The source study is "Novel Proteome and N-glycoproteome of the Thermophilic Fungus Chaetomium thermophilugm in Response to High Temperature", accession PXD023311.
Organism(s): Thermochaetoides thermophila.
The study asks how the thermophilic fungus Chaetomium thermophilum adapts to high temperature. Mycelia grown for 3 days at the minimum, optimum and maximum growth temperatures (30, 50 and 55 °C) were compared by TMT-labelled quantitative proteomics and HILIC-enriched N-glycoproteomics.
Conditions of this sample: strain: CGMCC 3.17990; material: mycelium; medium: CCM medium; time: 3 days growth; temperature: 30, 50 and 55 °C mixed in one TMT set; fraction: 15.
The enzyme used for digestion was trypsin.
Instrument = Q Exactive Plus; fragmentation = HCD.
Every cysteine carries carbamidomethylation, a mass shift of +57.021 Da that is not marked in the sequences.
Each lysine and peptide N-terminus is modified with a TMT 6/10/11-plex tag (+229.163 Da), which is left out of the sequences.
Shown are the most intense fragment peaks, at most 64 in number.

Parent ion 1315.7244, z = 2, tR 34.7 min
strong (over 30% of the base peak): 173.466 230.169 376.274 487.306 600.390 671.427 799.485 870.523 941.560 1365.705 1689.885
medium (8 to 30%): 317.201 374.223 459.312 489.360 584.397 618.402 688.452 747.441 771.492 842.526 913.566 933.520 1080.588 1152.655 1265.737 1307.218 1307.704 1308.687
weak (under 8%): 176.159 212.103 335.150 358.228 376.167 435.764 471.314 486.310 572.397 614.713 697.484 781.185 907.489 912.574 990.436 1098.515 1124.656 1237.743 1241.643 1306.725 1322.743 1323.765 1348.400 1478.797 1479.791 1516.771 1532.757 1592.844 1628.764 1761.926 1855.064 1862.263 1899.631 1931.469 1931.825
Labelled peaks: 376.274 (y1) | 489.360 (y2) | 618.402 (y3) | 747.441 (y4) | 933.520 (y5) | 1080.588 (y6) | 1308.687 (y8) | 1365.705 (y9) | 1478.797 (y10) | 1592.844 (y11) | 1689.885 (y12) | 317.201 (b1) | 374.223 (b2) | 487.306 (b3) | 600.390 (b4) | 671.427 (b5) | 799.485 (b6) | 870.523 (b7) | 941.560 (b8) | 1152.655 (b10) | 1265.737 (b11) | 459.312 (a3) | 572.397 (a4) | 771.492 (a6) | 842.526 (a7) | 913.566 (a8) | 1124.656 (a10) | 1237.743 (a11) | 1306.725 (prec-H2O++) | 1307.218 (prec-NH3++) | 212.103 (internal PN) | 376.167 (internal PMF) | 230.169 (intact tag) | 1479.791 (y10 isotope)
Peptide candidates:
  SGILAQAAPNIGPMFWEEIK | high
Modified residues: only the fixed ones | Theoretical neutral mass: 2629.4344 Da | Precursor error: -0.0 ppm | Matched intensity: 81% | Bonds covered: 18 of 19 | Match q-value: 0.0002 | Residues whose order the peaks leave open: P13-M14